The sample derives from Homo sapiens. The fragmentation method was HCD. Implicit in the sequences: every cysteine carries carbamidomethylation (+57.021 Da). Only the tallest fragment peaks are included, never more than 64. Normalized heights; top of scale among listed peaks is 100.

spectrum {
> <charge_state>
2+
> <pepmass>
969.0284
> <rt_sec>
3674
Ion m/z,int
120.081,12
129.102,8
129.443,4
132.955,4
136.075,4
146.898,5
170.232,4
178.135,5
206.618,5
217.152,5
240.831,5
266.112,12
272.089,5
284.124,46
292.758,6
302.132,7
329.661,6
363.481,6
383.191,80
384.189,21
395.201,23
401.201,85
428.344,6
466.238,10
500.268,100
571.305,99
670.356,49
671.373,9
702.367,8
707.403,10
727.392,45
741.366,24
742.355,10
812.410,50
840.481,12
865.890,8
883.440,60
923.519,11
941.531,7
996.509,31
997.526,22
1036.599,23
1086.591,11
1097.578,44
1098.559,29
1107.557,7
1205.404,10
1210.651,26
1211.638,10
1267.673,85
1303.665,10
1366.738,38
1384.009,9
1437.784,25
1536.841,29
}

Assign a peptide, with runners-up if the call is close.
[+42.0106]-ASTVVAVGLTIAAAGFAGRY
Est. probability: 0.99
Close rivals: none found

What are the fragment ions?
  395.201 y3
  466.238 y4
  741.366 y7
  812.410 y8
  883.440 y9
  996.509 y10
  1097.578 y11
  1210.651 y12
  1267.673 y13
  1366.738 y14
  1437.784 y15
  1536.841 y16
  302.132 b3
  401.201 b4
  500.268 b5
  571.305 b6
  727.392 b8
  840.481 b9
  941.531 b10
  284.124 b3-H2O
  383.191 b4-H2O
  923.519 b10-H2O
  1036.599 b11-H2O
  120.081 immonium F
  136.075 immonium Y

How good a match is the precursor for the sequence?
By calculation the m/z is 969.0282, which means an error of +0.2 ppm.

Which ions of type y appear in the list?
y3, y4, y7, y8, y9, y10, y11, y12, y13, y14, y15 and y16.